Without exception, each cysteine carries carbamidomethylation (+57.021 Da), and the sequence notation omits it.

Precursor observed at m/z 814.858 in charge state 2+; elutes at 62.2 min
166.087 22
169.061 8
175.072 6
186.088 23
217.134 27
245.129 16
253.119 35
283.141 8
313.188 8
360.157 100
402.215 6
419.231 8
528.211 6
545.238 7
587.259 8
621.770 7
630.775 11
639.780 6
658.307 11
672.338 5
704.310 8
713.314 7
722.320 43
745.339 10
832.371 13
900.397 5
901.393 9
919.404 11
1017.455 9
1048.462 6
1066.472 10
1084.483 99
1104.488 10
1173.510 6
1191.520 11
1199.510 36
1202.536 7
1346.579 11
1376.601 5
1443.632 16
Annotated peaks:
166.087  y1
253.119  y2
900.397  y8
1084.483  y10
1199.510  y11
1346.579  y12
1443.632  y13
722.320  y13^2
186.088  b2
283.141  b3
545.238  b5
1202.536  b11
1376.601  b13
1066.472  y10-H2O
713.314  y13-H2O^2
169.061  b2-NH3
528.211  b5-NH3
175.072  internal-SS
217.134  internal-PF-CO
245.129  internal-PF
313.188  internal-PSK
360.157  internal-PFD
658.307  internal-PSKTED
672.338  internal-PFDPSK
Best hit: ANPFDPSKTEDSSSF
Posterior probability: 0.99
Molecular formula: C70H101N17O28 | Calculated monoisotopic mass: 1627.7002 Da | Cleavages seen: 8 of 14 | Measured neutral mass: 1627.701 Da

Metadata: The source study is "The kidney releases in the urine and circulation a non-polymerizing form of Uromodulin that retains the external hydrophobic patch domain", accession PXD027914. The sample is from Homo sapiens. Sample conditions: method: Orbitrap Fusion Lumos, chymotrypsin digest, EThcD. Enzyme: chymotrypsin. The data were collected using HCD fragmentation.